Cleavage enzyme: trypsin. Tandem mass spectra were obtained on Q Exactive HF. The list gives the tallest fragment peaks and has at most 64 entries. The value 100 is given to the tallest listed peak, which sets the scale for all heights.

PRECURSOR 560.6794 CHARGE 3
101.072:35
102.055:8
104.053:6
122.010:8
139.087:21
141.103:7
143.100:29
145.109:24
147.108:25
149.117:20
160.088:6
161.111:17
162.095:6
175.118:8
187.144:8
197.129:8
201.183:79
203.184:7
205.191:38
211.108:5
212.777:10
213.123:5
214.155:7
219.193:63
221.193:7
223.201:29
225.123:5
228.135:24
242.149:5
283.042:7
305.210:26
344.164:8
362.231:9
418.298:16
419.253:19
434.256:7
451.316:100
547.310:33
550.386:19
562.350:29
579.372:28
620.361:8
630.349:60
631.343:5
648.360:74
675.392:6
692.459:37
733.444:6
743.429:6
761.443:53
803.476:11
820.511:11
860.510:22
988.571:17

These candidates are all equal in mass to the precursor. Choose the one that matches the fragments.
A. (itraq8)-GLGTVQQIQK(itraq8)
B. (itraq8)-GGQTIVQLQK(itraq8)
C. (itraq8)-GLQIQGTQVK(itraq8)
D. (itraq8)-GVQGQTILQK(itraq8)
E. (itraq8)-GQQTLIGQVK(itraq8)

Answer: B ((itraq8)-GGQTIVQLQK(itraq8)). The b and y ion matches total 7 for A, 11 for B, 3 for C, 5 for D and 3 for E.

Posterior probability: 99%
Marked peaks: 101.07 is immonium Q, 214.16 is int QL-CO, 228.14 is int VQ, 242.15 is int QL, 305.21 is whole tag, 362.23 is b1, 419.25 is b2, 451.32 is y1, 547.31 is b3, 562.35 is y2-NH3, 579.37 is y2, 620.36 is a4, 630.35 is b4-H2O, 648.36 is b4, 692.46 is y3, 733.44 is a5, 743.43 is b5-H2O, 761.44 is b5, 803.48 is y4-NH3, 820.51 is y4, 860.51 is b6, 988.57 is b7